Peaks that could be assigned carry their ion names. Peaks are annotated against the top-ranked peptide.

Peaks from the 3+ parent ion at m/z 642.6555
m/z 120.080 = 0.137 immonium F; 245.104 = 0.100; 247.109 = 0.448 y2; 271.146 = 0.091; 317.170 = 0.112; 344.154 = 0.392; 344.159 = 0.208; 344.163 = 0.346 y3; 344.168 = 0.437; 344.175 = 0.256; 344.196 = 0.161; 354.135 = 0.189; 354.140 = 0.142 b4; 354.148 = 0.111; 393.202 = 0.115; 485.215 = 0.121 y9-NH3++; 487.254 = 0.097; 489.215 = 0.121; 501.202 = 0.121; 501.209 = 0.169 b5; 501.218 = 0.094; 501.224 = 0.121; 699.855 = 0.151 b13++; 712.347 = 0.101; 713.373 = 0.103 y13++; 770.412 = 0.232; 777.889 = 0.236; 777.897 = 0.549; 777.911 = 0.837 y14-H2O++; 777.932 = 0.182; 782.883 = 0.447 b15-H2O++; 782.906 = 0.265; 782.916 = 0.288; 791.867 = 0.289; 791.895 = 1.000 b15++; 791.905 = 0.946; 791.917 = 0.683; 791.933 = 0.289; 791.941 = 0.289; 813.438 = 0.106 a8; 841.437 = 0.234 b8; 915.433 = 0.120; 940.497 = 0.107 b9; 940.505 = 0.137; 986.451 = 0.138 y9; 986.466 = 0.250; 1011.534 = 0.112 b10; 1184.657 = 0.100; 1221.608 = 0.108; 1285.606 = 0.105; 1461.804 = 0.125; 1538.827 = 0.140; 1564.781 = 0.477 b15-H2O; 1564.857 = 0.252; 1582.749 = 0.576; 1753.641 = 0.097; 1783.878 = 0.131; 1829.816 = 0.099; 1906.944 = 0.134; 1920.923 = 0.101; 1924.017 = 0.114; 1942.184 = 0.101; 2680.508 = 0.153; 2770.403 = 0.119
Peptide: (pyro)-QGGQFLRAVAQRCPSPPM (firm, 99%)
Mods: cyclisation to pyroglutamate on the N-terminus
Formula: C83H132N26O23S2
Precursor error: +2.4 ppm
Backbone bonds with an ion: 8 of 17
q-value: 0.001
Protein match: Palmitoyl-protein thioesterase 1 (PPT1, P50897)
Residues: 116-133
Neutral mass: 1924.945 Da

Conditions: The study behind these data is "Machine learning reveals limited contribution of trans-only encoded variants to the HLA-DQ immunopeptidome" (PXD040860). The sample was prepared from Homo sapiens. The sample: run type: fraction series; strain: IHW09004; material: HLA-homozygous B lymphoblastoid cells; medium: RPMI with 15% fetal bovine serum and sodium pyruvate; extract: HLA-DQ-bound peptides (SPVL3 antibody affinity eluate); fraction: RP-HPLC fraction 24. These peptides were analyzed without prior protease digestion. Acquired on TripleTOF 5600.